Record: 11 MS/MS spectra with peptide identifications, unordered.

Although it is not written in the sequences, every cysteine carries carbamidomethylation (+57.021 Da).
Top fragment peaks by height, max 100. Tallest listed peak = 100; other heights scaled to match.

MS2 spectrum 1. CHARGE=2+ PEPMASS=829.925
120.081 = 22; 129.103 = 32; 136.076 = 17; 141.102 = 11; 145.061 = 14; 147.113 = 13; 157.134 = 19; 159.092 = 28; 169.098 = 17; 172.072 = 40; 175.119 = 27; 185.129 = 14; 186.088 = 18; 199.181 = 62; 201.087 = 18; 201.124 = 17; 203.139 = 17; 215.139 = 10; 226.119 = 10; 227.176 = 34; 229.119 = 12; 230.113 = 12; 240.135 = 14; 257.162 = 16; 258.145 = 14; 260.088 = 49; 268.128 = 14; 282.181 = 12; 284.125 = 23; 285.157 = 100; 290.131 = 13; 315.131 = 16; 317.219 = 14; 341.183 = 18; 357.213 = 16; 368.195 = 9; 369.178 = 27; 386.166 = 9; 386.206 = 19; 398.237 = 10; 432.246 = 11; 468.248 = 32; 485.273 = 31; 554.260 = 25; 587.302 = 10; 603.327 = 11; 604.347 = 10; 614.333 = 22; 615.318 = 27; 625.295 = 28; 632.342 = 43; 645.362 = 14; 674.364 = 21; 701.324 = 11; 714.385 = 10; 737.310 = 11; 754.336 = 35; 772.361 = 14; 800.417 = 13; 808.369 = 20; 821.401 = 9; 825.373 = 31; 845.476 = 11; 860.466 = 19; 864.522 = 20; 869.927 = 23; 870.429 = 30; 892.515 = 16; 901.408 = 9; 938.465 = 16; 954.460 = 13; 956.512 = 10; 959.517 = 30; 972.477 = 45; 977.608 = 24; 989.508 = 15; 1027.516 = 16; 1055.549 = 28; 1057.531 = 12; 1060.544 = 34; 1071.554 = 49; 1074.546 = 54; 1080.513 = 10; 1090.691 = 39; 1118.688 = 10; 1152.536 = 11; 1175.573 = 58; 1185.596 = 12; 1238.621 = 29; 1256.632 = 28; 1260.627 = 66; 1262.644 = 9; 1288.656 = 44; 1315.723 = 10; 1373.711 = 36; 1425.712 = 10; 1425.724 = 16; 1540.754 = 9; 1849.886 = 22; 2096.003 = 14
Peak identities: y2+ = 203.14, y11+ = 1027.52, b2+ = 230.11, b4+ = 386.21, b5+ = 485.27, b6+ = 632.34, b10+ = 972.48, b11+ = 1071.55, b12+ = 1185.60, b13+ = 1256.63, y2-H2O+ = 185.13, b4-H2O+ = 368.20, b4-NH3+ = 369.18, b5-NH3+ = 468.25, b6-H2O+ = 614.33, b6-NH3+ = 615.32, b10-H2O+ = 954.46, b13-H2O+ = 1238.62, a6+ = 604.35, p-NH3++ = 821.40, internal TGV-H2O = 240.14, internal TGV = 258.15, internal PAD = 284.13, internal VNA = 285.16, internal NAE = 315.13, internal TGVV = 357.21, internal DGVN = 386.17, internal PADGVN = 554.26, immonium F = 120.08
Top hit: QTGVVFPADGVNAEAIA
Assignment confidence: very high

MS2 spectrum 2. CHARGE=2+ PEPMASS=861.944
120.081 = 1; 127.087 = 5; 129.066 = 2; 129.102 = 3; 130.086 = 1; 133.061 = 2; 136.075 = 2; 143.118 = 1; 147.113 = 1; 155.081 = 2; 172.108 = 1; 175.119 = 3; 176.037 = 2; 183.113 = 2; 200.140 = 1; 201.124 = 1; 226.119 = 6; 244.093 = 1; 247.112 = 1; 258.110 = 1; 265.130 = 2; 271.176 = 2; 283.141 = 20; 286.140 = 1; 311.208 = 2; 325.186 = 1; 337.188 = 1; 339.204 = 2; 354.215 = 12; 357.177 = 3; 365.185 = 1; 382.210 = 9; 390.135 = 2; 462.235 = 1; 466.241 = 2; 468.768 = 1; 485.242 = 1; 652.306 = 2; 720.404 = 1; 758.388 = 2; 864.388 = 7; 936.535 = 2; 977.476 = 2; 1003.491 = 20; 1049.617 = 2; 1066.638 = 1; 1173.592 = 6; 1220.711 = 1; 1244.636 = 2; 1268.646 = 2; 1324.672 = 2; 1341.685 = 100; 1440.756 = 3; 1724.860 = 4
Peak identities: y1+ = 175.12, y8+ = 1003.49, y10+ = 1173.59, y11+ = 1244.64, y12+ = 1341.69, y13+ = 1440.76, b2+ = 155.08, b3+ = 283.14, b4+ = 382.21, b8+ = 720.40, y2-NH3+ = 271.18, y12-NH3+ = 1324.67, b3-H2O+ = 265.13, b4-NH3+ = 365.19, b5-NH3+ = 462.24, a2+ = 127.09, a4+ = 354.22, internal AG = 129.07, internal PQ = 226.12, internal EQ = 258.11, internal PQV = 325.19, internal PAGL = 339.20
Top hit: GPQVPAGLPMTEEQLR
Assignment confidence: high

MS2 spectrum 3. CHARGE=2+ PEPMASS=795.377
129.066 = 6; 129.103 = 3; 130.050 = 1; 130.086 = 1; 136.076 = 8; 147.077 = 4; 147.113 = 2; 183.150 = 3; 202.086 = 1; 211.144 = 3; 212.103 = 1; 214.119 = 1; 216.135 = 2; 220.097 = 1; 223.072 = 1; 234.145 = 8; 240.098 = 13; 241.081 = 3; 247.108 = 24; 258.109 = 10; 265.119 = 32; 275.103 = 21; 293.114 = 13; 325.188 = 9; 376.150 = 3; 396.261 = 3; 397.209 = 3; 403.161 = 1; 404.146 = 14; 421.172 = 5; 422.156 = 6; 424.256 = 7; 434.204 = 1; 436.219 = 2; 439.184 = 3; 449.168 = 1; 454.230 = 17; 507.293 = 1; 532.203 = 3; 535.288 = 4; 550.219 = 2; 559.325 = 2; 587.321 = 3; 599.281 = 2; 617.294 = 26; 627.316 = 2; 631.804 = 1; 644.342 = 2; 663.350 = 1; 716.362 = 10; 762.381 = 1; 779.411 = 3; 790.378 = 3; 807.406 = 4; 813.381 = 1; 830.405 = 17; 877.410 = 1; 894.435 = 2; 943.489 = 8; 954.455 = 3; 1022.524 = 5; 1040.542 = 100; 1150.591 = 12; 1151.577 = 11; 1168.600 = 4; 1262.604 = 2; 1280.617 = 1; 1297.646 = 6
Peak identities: y1+ = 147.11, y2+ = 234.15, y3+ = 397.21, y4+ = 454.23, y5+ = 617.29, y6+ = 716.36, y7+ = 830.41, y8+ = 943.49, y9+ = 1040.54, y10+ = 1168.60, y11+ = 1297.65, b2+ = 293.11, b3+ = 422.16, b4+ = 550.22, y1-H2O+ = 129.10, y1-NH3+ = 130.09, y2-H2O+ = 216.14, y4-H2O+ = 436.22, y5-H2O+ = 599.28, y7-NH3+ = 813.38, y9-H2O+ = 1022.52, y10-H2O+ = 1150.59, y10-NH3+ = 1151.58, y11-NH3+ = 1280.62, b2-H2O+ = 275.10, b3-H2O+ = 404.15, b4-H2O+ = 532.20, a2+ = 265.12, internal PL-CO = 183.15, internal PL = 211.14, internal NV = 214.12, internal EQ-H2O = 240.10, internal EQ = 258.11, internal PLN = 325.19, internal YEQ-H2O = 403.16, internal YEQ = 421.17, internal PLNV = 424.26, internal NVYG = 434.20, internal PLNVY = 587.32, internal PLNVYG = 644.34, immonium Y = 136.08
Top hit: EYEQPLNVYGYSK
Assignment confidence: very high

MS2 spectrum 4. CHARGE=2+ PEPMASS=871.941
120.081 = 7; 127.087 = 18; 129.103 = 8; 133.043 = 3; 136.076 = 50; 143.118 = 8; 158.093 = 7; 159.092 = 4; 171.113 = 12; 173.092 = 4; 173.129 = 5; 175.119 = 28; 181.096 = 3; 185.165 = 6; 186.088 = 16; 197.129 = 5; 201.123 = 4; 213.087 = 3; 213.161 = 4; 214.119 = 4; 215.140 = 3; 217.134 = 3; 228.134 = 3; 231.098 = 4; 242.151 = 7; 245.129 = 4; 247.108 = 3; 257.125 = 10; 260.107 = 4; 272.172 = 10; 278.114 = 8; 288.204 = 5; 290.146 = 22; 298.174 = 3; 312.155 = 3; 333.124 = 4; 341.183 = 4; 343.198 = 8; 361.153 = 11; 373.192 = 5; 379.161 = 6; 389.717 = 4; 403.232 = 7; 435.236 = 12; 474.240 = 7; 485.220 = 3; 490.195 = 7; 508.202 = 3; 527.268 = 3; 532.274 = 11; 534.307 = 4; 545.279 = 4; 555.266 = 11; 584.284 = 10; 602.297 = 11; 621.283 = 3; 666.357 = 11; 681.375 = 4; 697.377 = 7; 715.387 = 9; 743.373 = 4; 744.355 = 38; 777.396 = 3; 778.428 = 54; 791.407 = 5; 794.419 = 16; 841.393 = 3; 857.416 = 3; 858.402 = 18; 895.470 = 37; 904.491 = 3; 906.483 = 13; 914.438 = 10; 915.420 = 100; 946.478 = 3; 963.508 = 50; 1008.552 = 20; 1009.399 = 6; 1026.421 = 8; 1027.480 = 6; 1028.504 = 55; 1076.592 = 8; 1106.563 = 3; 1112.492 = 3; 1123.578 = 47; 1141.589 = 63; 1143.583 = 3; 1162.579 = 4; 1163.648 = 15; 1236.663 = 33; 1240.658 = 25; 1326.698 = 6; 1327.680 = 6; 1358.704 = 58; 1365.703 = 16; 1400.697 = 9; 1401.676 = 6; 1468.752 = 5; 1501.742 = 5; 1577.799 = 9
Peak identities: y1+ = 175.12, y2+ = 288.20, y6+ = 791.41, y7+ = 904.49, y9+ = 1162.58, y11+ = 1358.70, b2+ = 186.09, b3+ = 257.13, b10+ = 1112.49, y12-H2O+ = 1468.75, a2+ = 158.09, immonium C(cam) = 133.04
Top hit: NAAQPVEEICTELIR
Assignment confidence: high

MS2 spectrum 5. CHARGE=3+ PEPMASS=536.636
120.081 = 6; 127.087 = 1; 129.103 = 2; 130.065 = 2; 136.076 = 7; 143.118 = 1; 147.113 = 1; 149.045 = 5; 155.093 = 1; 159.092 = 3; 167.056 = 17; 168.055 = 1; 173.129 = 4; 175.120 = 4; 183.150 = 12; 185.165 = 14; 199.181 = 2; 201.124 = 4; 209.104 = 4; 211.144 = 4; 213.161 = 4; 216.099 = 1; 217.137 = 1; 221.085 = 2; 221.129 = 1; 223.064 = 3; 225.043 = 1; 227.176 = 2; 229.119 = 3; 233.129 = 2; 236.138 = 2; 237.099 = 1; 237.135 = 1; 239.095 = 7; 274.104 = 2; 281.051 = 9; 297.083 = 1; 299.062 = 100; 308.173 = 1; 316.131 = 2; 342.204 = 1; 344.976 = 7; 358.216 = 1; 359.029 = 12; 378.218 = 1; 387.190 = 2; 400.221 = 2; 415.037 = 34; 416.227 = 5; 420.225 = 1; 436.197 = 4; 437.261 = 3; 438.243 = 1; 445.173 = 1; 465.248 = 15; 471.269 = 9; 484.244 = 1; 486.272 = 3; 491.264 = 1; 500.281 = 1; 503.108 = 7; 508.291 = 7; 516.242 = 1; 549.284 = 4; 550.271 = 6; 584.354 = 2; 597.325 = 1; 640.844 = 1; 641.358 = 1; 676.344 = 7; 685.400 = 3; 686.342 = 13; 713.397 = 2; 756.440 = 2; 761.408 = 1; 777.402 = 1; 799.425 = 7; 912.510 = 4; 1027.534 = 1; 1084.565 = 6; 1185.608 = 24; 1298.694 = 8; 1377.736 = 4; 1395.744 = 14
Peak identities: y1+ = 175.12, y3+ = 436.20, y4+ = 549.28, y5+ = 686.34, y6+ = 799.43, y6++ = 400.22, y7+ = 912.51, y8+ = 1027.53, y9+ = 1084.57, y10+ = 1185.61, y11+ = 1298.69, y12+ = 1395.74, b2+ = 213.16, y11-H2O++ = 640.84, y12-H2O+ = 1377.74, a2+ = 185.17, internal TGD = 274.10, internal DLL = 342.20, internal LTGD = 387.19, internal PLTGD = 484.24, internal PLTGDL = 597.33
Top hit: VIPLTGDLLHLTCR
Assignment confidence: very high

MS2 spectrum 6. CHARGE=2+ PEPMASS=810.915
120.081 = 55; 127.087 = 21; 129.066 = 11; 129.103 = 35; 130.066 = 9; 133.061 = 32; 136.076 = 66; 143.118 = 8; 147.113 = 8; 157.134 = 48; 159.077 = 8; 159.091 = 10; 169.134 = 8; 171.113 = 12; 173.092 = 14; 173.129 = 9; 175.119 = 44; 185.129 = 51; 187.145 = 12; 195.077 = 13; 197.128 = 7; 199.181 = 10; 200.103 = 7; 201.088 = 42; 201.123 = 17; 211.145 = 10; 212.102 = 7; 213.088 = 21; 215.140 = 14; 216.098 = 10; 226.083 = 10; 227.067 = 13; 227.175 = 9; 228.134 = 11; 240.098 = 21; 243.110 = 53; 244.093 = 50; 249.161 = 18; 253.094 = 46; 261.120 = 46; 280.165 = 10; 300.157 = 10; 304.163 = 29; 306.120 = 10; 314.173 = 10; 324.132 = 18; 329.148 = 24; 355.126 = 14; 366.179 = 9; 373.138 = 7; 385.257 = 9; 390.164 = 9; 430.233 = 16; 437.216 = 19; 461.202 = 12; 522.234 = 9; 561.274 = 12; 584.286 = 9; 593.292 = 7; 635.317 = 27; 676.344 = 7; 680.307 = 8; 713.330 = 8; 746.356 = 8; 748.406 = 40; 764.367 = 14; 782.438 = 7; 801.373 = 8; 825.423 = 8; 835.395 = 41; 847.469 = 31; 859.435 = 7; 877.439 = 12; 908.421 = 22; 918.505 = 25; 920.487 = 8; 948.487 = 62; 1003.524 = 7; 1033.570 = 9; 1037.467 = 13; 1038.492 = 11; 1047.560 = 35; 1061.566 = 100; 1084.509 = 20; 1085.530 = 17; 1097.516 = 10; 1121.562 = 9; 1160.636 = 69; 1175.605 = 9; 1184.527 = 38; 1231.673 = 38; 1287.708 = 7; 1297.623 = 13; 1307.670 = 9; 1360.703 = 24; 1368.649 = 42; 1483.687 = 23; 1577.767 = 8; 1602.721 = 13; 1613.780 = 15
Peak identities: y1+ = 133.06, y2+ = 261.12, y3+ = 390.16, y4+ = 461.20, y12+ = 1307.67, b2+ = 185.13, b3+ = 314.17, b7+ = 764.37, b8+ = 835.40, b9+ = 948.49, b10+ = 1061.57, b11+ = 1160.64, b12+ = 1231.67, b13+ = 1360.70, y2-H2O+ = 243.11, y2-NH3+ = 244.09, y3-NH3+ = 373.14, b7-H2O+ = 746.36, a2+ = 157.13, a9+ = 920.49, a10+ = 1033.57, internal VAE = 300.16, internal AEQ = 329.15, internal PDTHA = 522.23, internal PDTHAL = 635.32
Top hit: ALEPDTHALLVAEQN
Assignment confidence: very high

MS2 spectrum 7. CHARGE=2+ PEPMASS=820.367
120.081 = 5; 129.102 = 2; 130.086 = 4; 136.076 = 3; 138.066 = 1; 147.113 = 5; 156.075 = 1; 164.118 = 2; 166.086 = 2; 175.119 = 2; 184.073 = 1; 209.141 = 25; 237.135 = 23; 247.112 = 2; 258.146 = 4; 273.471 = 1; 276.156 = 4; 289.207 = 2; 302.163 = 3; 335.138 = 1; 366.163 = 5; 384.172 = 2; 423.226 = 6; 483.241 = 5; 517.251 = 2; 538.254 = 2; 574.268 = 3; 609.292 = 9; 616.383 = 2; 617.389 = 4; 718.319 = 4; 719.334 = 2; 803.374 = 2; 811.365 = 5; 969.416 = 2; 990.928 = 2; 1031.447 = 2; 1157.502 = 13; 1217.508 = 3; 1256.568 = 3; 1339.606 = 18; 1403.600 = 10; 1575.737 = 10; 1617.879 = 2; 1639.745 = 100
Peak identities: y1+ = 147.11, y2+ = 276.16, y3+ = 423.23, y4+ = 538.25, y5+ = 609.29, y9+ = 969.42, y11+ = 1157.50, y12+ = 1256.57, y13+ = 1403.60, b2+ = 237.14, b3+ = 384.17, b4+ = 483.24, b10+ = 1031.45, b12+ = 1217.51, y1-H2O+ = 129.10, y1-NH3+ = 130.09, y2-H2O+ = 258.15, y13-CH4SO+ = 1339.61, b3-H2O+ = 366.16, a2+ = 209.14, p-H2O++ = 811.37, internal VM(ox) = 247.11, immonium F = 120.08
Top hit: HVM(ox)VSTGTSDADFEK
Assignment confidence: very high

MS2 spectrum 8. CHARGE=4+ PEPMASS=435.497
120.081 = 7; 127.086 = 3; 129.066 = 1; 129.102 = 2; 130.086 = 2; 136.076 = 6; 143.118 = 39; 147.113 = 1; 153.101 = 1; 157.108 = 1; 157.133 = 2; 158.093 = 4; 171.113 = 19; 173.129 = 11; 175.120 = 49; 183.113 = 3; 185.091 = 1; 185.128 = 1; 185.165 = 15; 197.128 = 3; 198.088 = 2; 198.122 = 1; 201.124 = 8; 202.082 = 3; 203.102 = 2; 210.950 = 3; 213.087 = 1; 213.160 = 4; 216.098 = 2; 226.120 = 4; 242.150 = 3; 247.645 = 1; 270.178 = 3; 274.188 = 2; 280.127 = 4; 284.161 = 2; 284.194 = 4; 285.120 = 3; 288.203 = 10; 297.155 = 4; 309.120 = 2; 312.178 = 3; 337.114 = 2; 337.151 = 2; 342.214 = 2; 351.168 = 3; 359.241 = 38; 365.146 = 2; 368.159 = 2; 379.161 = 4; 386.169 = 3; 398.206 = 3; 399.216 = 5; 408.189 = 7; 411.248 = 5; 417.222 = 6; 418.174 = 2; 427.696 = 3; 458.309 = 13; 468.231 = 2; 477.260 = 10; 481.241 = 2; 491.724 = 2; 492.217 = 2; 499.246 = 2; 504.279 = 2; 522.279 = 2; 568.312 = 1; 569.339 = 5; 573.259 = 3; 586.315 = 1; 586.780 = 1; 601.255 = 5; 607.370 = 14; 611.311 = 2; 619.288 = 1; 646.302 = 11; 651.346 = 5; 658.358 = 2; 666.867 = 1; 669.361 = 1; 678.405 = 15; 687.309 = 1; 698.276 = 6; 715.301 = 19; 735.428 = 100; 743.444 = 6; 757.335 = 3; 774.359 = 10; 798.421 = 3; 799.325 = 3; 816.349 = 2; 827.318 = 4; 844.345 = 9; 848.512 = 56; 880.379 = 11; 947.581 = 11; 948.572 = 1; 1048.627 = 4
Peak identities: y1+ = 175.12, y2+ = 288.20, y3+ = 359.24, b2+ = 201.12, b8+ = 757.34, y1-H2O+ = 157.11, y1-NH3+ = 158.09, y3-NH3+ = 342.21, b2-H2O+ = 183.11, a2+ = 173.13
Top hit: SISGHSMGGLGALVLALR
Assignment confidence: high

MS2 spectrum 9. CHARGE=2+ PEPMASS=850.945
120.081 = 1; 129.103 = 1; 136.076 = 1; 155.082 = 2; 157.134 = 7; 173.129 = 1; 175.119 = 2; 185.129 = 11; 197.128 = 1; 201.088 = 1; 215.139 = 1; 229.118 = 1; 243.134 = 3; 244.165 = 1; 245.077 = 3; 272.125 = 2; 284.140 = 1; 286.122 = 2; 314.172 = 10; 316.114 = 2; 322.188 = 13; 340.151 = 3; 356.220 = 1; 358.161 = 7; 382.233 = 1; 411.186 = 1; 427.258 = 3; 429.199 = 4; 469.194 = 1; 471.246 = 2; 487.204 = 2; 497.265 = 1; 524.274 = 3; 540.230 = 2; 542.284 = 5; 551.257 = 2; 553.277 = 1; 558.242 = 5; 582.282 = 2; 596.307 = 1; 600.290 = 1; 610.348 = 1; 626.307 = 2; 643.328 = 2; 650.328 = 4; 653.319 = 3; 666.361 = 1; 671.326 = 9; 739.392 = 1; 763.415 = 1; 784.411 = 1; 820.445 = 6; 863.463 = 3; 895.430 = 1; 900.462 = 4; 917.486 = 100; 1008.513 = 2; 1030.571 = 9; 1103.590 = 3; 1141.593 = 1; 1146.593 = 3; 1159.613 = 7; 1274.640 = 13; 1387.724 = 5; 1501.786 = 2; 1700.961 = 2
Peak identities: y1+ = 175.12, y2+ = 322.19, y4+ = 551.26, y5+ = 650.33, y6+ = 763.42, y8+ = 917.49, y9+ = 1030.57, y10+ = 1159.61, y11+ = 1274.64, y12+ = 1387.72, b2+ = 185.13, b3+ = 314.17, b4+ = 427.26, b5+ = 542.28, b6+ = 671.33, b7+ = 784.41, y8-NH3+ = 900.46, y10-H2O+ = 1141.59, b5-H2O+ = 524.27, b6-H2O+ = 653.32, a2+ = 157.13, a6+ = 643.33, internal PG = 155.08, internal LE-CO = 215.14, internal LD = 229.12, internal LE = 243.13, internal DE = 245.08, internal ELD-H2O = 340.15, internal LEL = 356.22, internal ELD = 358.16, internal LELD = 471.25, internal ELDE = 487.20, internal PGIVND = 596.31, immonium F = 120.08
Top hit: ALELDEIPGIVNDFR
Assignment confidence: very high

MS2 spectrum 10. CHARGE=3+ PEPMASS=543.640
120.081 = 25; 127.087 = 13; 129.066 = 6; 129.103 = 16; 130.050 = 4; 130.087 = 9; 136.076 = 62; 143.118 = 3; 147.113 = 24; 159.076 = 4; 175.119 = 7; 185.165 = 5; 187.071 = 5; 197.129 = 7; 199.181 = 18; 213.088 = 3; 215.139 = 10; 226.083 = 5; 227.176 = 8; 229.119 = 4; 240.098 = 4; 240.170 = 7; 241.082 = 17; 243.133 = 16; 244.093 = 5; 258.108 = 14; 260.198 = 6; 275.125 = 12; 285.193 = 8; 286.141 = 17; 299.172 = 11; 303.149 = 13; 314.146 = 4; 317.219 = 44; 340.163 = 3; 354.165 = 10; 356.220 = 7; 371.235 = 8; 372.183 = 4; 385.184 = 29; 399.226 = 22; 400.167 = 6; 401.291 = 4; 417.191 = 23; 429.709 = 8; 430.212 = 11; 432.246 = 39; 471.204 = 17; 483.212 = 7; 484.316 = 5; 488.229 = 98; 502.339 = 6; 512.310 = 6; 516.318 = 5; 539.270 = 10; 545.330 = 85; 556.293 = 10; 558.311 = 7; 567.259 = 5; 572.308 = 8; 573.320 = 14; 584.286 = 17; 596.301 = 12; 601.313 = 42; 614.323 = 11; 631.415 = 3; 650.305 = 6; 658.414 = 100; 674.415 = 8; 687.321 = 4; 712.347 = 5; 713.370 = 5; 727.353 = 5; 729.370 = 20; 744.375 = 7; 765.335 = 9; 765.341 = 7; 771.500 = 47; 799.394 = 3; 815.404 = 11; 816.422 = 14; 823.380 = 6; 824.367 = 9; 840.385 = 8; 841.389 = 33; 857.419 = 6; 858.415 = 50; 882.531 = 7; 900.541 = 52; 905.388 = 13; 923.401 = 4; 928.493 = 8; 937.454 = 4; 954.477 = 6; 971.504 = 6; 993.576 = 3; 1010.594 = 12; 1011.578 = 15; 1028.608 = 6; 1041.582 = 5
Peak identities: y1+ = 147.11, y7+ = 900.54, y8+ = 1028.61, y9++ = 558.31, b2+ = 159.08, b6+ = 601.31, b7+ = 729.37, b8+ = 857.42, b11++ = 614.32, y1-H2O+ = 129.10, y1-NH3+ = 130.09, y5-NH3++ = 285.19, y8-NH3+ = 1011.58, b6-NH3+ = 584.29, b7-NH3+ = 712.35, b8-NH3+ = 840.39
Top hit: SARQASQQWLARVK
Assignment confidence: high

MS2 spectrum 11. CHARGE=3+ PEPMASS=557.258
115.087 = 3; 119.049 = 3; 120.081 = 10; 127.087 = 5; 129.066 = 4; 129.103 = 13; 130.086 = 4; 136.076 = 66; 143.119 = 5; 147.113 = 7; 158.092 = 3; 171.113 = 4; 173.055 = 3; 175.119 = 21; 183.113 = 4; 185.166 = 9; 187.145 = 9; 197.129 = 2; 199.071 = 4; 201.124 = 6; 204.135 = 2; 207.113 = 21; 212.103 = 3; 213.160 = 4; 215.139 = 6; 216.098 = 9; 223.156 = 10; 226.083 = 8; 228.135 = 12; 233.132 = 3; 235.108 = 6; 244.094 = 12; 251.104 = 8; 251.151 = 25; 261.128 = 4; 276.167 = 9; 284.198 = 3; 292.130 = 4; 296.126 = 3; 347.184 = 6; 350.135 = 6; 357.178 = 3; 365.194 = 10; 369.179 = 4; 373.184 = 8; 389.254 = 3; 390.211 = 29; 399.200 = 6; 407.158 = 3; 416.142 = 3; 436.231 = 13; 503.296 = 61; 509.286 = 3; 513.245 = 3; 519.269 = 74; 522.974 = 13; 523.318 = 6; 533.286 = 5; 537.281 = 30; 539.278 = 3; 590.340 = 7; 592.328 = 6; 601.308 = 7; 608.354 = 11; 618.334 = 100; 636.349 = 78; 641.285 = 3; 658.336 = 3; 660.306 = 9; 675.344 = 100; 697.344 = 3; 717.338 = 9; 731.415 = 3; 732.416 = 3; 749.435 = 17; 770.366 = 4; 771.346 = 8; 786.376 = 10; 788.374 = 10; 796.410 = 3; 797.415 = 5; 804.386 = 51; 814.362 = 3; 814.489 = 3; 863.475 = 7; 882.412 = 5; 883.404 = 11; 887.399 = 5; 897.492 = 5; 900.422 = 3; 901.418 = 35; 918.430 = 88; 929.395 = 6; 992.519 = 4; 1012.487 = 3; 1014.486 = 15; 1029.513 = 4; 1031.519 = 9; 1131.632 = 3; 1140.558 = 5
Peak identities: y1+ = 147.11, y3+ = 399.20, y4+ = 513.25, y5+ = 660.31, y6+ = 788.37, y8+ = 1029.51, b2+ = 235.11, b3+ = 350.14, b7+ = 882.41, y1-H2O+ = 129.10, y1-NH3+ = 130.09, y6-H2O+ = 770.37, y6-NH3+ = 771.35, y8-NH3+ = 1012.49, y9-NH3+ = 1140.56, a2+ = 207.11, immonium F = 120.08, immonium Y = 136.08
Top hit: YADYQQIQFNHDK
Assignment confidence: high

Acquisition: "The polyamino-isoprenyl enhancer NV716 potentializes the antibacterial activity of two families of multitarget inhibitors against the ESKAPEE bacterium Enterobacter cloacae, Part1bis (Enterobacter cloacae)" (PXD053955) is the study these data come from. Sample species: Enterobacter cloacae. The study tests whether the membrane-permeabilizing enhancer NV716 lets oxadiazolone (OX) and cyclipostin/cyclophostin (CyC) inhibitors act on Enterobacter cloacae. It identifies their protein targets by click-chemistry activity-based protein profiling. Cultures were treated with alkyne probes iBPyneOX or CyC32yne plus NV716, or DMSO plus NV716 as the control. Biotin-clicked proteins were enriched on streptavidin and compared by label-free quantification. The protease used was trypsin. Acquired on Q Exactive Plus. These are deconvoluted peaks, so an ion of higher charge, the precursor included, can appear at its 1+ m/z.